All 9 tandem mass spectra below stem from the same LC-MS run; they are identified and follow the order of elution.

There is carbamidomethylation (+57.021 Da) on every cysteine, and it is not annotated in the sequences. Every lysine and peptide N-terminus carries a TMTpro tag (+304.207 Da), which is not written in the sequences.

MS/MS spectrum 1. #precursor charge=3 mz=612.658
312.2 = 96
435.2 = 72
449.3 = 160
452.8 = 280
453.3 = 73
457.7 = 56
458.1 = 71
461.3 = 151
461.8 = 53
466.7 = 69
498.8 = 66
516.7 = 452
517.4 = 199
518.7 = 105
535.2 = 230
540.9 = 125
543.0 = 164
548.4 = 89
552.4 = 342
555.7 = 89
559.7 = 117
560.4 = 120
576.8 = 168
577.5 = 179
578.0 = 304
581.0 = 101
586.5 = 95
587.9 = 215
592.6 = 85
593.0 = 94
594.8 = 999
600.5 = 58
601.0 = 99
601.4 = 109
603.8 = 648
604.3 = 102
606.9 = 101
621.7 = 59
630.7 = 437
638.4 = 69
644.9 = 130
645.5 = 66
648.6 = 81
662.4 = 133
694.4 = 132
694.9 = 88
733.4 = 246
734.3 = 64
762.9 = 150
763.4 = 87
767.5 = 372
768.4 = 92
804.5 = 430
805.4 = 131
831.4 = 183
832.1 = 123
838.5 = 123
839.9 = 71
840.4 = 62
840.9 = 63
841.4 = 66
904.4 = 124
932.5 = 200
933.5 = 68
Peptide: SFVEHQAANVHHR [confident]
Bonds covered: 10 of 12
Precursor neutral mass: 1834.952 Da
Assigned peaks: 312.2 is y2; 449.3 is y3; 452.8 is b5²⁺; 466.7 is y8²⁺; 516.7 is b6²⁺; 535.2 is y9²⁺; 548.4 is y4; 552.4 is b7²⁺; 587.9 is b8²⁺; 606.9 is precursor-H2O³⁺; 638.4 is b3; 644.9 is b9²⁺; 662.4 is y5; 694.4 is b10²⁺; 733.4 is y6; 734.3 is y6 iso1; 762.9 is b11²⁺; 767.5 is b4; 768.4 is b4 iso1; 804.5 is y7; 805.4 is y7 iso1; 831.4 is b12²⁺; 904.4 is b5; 932.5 is y8; 933.5 is y8 iso1

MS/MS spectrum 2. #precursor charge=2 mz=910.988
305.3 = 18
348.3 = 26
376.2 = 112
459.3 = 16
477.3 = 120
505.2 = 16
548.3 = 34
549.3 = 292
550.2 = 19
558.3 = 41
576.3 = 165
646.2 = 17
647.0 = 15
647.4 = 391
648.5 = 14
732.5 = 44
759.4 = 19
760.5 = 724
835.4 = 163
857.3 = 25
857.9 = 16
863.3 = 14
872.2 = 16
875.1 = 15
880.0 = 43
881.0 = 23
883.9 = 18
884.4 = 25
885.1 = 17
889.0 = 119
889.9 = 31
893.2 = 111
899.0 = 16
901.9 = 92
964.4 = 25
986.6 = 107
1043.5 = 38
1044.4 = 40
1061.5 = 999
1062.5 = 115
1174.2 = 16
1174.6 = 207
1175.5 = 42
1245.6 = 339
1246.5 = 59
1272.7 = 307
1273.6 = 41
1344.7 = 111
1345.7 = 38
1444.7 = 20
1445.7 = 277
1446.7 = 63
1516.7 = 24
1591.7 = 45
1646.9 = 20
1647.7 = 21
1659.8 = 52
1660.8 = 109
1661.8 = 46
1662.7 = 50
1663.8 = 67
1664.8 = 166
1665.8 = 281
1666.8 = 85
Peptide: ATVALPEGGGDTATTR [confident]
Bonds covered: 10 of 15
Precursor neutral mass: 1819.961 Da
Assigned peaks: 348.3 is a1; 376.2 is b1; 459.3 is b2-H2O; 477.3 is b2; 548.3 is a3; 549.3 is y5; 550.2 is y5 iso1; 558.3 is b3-H2O; 576.3 is b3; 647.4 is b4; 648.5 is b4 iso1; 732.5 is a5; 760.5 is b5; 835.4 is y9; 901.9 is precursor-H2O²⁺; 964.4 is y10; 986.6 is b7; 1044.4 is y11-NH3; 1061.5 is y11; 1062.5 is y11 iso1; 1174.6 is y12; 1175.5 is y12 iso1; 1245.6 is y13; 1246.5 is y13 iso1; 1272.7 is b11; 1273.6 is b11 iso1; 1344.7 is y14; 1345.7 is y14 iso1; 1444.7 is b13; 1445.7 is y15; 1446.7 is y15 iso1; 1646.9 is b15; 1647.7 is b15 iso1

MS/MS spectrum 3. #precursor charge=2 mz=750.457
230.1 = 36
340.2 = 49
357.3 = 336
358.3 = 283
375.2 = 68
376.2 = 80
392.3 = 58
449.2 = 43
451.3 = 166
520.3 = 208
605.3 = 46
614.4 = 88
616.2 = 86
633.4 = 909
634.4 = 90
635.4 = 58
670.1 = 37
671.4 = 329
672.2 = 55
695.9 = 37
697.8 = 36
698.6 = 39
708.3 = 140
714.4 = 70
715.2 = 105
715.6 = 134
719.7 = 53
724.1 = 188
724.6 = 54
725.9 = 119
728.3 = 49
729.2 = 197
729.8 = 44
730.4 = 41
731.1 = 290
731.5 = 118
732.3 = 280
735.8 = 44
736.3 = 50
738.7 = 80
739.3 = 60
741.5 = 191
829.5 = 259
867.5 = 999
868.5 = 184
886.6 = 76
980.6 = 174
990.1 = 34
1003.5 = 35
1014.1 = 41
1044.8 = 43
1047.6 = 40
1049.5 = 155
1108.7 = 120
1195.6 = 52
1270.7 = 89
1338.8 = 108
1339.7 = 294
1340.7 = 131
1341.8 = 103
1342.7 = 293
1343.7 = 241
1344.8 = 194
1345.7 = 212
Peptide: SGALPVGYK [confident]
Bonds covered: 8 of 8
Precursor neutral mass: 1498.899 Da
Assigned peaks: 392.3 is b1; 449.2 is b2; 451.3 is y1; 520.3 is b3; 614.4 is y2; 633.4 is b4; 634.4 is b4 iso1; 671.4 is y3; 730.4 is b5; 741.5 is precursor-H2O²⁺; 829.5 is b6; 867.5 is y5; 886.6 is b7; 980.6 is y6; 1049.5 is b8; 1108.7 is y8

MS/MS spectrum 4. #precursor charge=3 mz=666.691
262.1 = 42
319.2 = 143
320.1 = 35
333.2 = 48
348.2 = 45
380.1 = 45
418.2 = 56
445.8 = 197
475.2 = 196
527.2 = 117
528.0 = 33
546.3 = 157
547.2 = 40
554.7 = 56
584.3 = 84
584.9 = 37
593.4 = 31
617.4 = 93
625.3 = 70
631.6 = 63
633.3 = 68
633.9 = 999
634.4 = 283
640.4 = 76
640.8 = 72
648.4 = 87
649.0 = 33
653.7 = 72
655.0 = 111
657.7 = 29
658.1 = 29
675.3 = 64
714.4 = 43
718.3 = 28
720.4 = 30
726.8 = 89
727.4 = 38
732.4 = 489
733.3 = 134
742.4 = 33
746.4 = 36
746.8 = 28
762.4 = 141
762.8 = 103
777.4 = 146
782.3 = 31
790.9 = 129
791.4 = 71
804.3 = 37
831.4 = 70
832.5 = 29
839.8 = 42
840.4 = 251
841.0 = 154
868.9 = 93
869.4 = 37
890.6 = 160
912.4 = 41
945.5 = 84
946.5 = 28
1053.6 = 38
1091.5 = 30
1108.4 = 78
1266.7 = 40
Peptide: ATGVSGIYNVGEAGVGSR [confident]
Bonds covered: 13 of 17
Precursor neutral mass: 1997.051 Da
Assigned peaks: 262.1 is y2; 319.2 is y3; 348.2 is a1; 418.2 is y4; 445.8 is b7²⁺; 475.2 is y5; 527.2 is b8²⁺; 546.3 is y6; 547.2 is y6 iso1; 554.7 is y11²⁺; 584.3 is b9²⁺; 633.3 is b4; 633.9 is b10²⁺; 675.3 is y7; 714.4 is y8-H2O; 720.4 is b5; 726.8 is b12²⁺; 732.4 is y8; 733.3 is y8 iso1; 762.4 is b13²⁺; 777.4 is b6; 790.9 is b14²⁺; 831.4 is y9; 832.5 is y9 iso1; 840.4 is b15²⁺; 868.9 is b16²⁺; 890.6 is b7; 945.5 is y10; 946.5 is y10 iso1; 1053.6 is b8; 1091.5 is y11-NH3; 1108.4 is y11; 1266.7 is b10

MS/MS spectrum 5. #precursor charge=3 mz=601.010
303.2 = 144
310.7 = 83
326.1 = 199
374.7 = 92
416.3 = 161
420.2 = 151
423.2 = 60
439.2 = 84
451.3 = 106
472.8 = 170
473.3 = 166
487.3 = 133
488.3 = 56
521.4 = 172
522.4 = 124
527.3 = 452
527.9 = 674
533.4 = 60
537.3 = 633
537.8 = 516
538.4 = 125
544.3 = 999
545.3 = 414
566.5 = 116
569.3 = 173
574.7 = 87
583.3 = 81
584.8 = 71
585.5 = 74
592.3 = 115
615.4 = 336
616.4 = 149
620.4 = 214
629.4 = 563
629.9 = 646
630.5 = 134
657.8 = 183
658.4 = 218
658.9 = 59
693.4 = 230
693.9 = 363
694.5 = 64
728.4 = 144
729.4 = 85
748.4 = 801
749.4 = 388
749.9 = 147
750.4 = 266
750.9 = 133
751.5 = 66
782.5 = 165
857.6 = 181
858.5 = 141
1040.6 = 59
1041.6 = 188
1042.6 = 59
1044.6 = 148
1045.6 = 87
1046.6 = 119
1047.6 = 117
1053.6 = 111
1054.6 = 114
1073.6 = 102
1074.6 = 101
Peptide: SEVQPVEIAGALQR [confident]
Bonds covered: 11 of 13
Precursor neutral mass: 1800.008 Da
Assigned peaks: 303.2 is y2; 416.3 is y3; 423.2 is b5²⁺; 487.3 is y4; 488.3 is y4 iso1; 521.4 is b2; 527.3 is y10²⁺; 537.3 is b7²⁺; 544.3 is y5; 545.3 is y5 iso1; 584.8 is b8-H2O²⁺; 615.4 is y6; 616.4 is y6 iso1; 620.4 is b3; 629.4 is b9²⁺; 657.8 is b10²⁺; 693.4 is b11²⁺; 728.4 is y7; 729.4 is y7 iso1; 748.4 is b4; 749.4 is b4 iso1; 749.9 is b12²⁺; 857.6 is y8; 1053.6 is y10; 1073.6 is b7

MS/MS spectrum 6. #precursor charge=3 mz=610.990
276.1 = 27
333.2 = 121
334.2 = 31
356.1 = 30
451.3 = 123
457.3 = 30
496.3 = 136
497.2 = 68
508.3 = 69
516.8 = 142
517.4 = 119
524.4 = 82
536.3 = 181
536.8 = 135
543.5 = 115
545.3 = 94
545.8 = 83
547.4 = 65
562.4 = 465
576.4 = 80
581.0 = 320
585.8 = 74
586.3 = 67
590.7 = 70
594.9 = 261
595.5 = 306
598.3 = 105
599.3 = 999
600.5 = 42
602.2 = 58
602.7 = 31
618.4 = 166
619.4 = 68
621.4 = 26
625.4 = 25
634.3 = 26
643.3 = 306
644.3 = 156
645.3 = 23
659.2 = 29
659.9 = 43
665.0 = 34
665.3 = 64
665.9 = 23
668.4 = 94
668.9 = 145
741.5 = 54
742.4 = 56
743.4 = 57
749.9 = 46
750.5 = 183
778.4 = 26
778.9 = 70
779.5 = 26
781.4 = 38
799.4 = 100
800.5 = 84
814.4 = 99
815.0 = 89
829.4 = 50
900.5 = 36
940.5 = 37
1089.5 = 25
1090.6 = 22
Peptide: IEAPTDTGVFYGTR [confident]
Bonds covered: 9 of 13
Precursor neutral mass: 1829.948 Da
Assigned peaks: 276.1 is y2; 333.2 is y3; 496.3 is y4; 516.8 is b7²⁺; 536.3 is b8-H2O²⁺; 545.3 is b8²⁺; 547.4 is b2; 585.8 is b9-H2O²⁺; 594.9 is b9²⁺; 598.3 is y11-H2O²⁺; 618.4 is b3; 619.4 is b3 iso1; 625.4 is y5-H2O; 643.3 is y5; 644.3 is y5 iso1; 668.4 is b10²⁺; 742.4 is y6; 749.9 is b11²⁺; 778.4 is b12²⁺; 781.4 is y7-H2O; 799.4 is y7; 900.5 is y8; 1089.5 is b8

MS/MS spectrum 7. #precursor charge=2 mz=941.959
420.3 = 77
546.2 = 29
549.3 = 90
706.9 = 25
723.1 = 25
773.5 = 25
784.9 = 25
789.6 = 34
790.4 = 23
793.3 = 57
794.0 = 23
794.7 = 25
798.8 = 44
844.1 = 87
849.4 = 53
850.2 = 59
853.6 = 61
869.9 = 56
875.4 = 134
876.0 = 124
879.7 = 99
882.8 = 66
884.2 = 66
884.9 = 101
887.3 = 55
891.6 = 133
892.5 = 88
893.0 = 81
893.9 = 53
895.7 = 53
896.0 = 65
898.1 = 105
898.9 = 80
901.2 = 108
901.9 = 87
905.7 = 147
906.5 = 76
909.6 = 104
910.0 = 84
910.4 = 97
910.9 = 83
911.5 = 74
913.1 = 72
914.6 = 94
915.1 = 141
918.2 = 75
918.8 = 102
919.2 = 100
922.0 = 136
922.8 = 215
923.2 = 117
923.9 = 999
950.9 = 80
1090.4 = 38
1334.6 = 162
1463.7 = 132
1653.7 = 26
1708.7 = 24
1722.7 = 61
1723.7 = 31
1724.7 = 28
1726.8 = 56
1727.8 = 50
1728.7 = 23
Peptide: DEPFFPGNEEIER [probable]
Bonds covered: 5 of 12
Precursor neutral mass: 1881.903 Da
Assigned peaks: 420.3 is b1; 546.2 is y4; 549.3 is b2; 793.3 is b4; 1090.4 is y9; 1334.6 is y11; 1463.7 is y12; 1708.7 is b12

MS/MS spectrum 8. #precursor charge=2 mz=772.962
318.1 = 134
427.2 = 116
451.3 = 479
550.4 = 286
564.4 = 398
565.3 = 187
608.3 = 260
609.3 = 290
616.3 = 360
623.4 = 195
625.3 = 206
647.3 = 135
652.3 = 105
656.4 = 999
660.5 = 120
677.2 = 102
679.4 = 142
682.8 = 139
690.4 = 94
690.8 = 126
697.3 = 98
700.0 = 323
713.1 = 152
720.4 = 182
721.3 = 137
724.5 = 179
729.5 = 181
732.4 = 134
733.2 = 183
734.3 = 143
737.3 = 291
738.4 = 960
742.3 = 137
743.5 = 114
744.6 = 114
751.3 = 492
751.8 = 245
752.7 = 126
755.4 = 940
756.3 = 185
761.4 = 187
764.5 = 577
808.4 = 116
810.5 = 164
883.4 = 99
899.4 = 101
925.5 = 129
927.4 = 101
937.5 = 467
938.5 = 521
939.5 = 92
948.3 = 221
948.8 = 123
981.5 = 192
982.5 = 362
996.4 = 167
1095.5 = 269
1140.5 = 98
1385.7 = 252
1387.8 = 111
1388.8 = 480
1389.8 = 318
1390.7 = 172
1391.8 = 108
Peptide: AEFLTDIK [probable]
Bonds covered: 4 of 7
Precursor neutral mass: 1543.909 Da
Assigned peaks: 451.3 is y1; 564.4 is y2; 565.3 is y2 iso1; 652.3 is b3; 679.4 is y3; 981.5 is b6

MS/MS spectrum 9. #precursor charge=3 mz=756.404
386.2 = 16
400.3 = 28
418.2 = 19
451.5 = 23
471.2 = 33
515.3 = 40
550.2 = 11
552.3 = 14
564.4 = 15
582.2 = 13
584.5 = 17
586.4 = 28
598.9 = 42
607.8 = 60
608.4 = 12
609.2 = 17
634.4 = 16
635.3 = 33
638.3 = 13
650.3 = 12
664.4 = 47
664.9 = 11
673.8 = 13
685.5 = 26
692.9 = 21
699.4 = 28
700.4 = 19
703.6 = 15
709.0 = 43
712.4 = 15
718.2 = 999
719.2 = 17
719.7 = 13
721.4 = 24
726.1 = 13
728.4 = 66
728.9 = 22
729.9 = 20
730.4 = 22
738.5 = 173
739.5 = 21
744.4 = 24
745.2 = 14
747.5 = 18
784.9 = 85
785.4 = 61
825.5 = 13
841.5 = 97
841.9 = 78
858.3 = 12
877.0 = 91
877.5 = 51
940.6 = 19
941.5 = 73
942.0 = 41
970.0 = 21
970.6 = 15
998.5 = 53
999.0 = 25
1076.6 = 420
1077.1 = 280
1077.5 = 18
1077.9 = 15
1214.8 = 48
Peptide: HGADTVVDDLGALLAEGGRP [confident]
Bonds covered: 10 of 19
Precursor neutral mass: 2266.190 Da
Assigned peaks: 515.3 is y5; 586.4 is y6; 607.8 is b9²⁺; 664.4 is b10²⁺; 685.5 is b4; 692.9 is b11²⁺; 699.4 is y7; 718.2 is b19³⁺; 728.4 is b12²⁺; 784.9 is b13²⁺; 841.5 is b14²⁺; 877.0 is b15²⁺; 941.5 is b16²⁺; 1076.6 is b19²⁺; 1214.8 is b9

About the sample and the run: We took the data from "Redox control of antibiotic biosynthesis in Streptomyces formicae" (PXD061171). This one is from Streptomyces formicae. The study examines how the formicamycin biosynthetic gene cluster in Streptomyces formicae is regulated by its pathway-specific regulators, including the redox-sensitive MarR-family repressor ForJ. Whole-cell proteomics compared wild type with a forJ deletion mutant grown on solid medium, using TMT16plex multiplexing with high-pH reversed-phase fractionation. Sample details: material: whole-cell biomass; medium: SFM agar; time: 5 days growth. Digest: trypsin. Spectra were recorded on Orbitrap Eclipse using CID fragmentation. MS2 resolution: low (0.5 m/z tolerance).